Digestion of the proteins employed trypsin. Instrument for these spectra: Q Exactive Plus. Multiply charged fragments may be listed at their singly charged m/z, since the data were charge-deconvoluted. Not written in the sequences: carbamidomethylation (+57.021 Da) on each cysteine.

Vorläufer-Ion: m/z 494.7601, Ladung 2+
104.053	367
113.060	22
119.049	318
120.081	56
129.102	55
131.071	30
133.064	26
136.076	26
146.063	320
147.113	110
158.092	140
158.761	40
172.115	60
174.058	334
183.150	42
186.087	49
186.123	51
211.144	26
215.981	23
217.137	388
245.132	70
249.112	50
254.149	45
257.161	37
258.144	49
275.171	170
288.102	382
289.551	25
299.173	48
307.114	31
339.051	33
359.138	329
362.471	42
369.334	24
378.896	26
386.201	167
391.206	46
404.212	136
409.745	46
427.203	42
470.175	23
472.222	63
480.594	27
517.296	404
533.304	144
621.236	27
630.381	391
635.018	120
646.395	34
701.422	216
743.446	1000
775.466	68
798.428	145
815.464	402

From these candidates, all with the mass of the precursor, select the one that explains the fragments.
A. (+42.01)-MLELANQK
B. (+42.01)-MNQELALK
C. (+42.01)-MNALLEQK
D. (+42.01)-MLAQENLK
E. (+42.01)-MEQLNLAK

The peptide is (+42.01)-MNALLEQK (C). Matched b and y ion counts: 4 for A, 5 for B, 11 for C, 3 for D and 3 for E.

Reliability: confident, 99%
Ion assignments: 517.296 -> y4; 815.464 -> y7; 630.381 -> y5; 288.102 -> b2; 104.053 -> M immonium; 174.058 -> b1; 359.138 -> b3; 146.063 -> a1; 701.422 -> y6; 275.171 -> y2; 386.201 -> y3-18; 798.428 -> y7-17; 158.092 -> int. NA-28; 404.212 -> y3; 147.113 -> y1; 472.222 -> b4; 129.102 -> y1-18; 186.087 -> int. NA; 258.144 -> y2-17; 299.173 -> int. NAL; 257.161 -> y2-18